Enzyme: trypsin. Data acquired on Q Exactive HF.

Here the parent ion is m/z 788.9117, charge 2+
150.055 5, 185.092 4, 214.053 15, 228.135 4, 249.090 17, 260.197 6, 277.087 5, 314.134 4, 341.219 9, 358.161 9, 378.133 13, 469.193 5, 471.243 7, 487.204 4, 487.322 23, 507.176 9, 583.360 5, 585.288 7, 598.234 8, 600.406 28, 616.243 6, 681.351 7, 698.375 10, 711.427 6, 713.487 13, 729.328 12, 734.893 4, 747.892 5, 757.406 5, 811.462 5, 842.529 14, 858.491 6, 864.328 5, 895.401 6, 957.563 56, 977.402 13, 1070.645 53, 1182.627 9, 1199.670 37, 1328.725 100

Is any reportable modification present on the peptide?
Yes, it carries oxidation on M2.

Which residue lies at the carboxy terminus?
Lysine (K)

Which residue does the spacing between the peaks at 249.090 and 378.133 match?
Subtraction gives 129.043, which matches the residue mass of glutamate (E) (129.043).

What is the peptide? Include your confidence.
1. TM(ox)EELDEILNILK (confidence 0.99)

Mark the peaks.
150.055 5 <?>, 185.092 4 <b2-CH4SO+>, 214.053 15 <?>, 228.135 4 <internal-LN>, 249.090 17 <b2+>, 260.197 6 <y2+>, 277.087 5 <internal-M(ox)E>, 314.134 4 <b3-CH4SO+>, 341.219 9 <internal-ILN>, 358.161 9 <internal-ELD>, 378.133 13 <b3+>, 469.193 5 <?>, 471.243 7 <internal-LDEI>, 487.204 4 <internal-EELD>, 487.322 23 <y4+>, 507.176 9 <b4+>, 583.360 5 <?>, 585.288 7 <?>, 598.234 8 <?>, 600.406 28 <y5+>, 616.243 6 <?>, 681.351 7 <?>, 698.375 10 <?>, 711.427 6 <?>, 713.487 13 <y6+>, 729.328 12 <?>, 734.893 4 <?>, 747.892 5 <?>, 757.406 5 <?>, 811.462 5 <?>, 842.529 14 <y7+>, 858.491 6 <?>, 864.328 5 <b7+>, 895.401 6 <?>, 957.563 56 <y8+>, 977.402 13 <b8+>, 1070.645 53 <y9+>, 1182.627 9 <?>, 1199.670 37 <y10+>, 1328.725 100 <y11+>

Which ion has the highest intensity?
The ion at m/z 1328.725 is y11+, corresponding to the last 11 residues (EELDEILNILK), charge 1+.

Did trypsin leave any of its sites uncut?
No missed sites.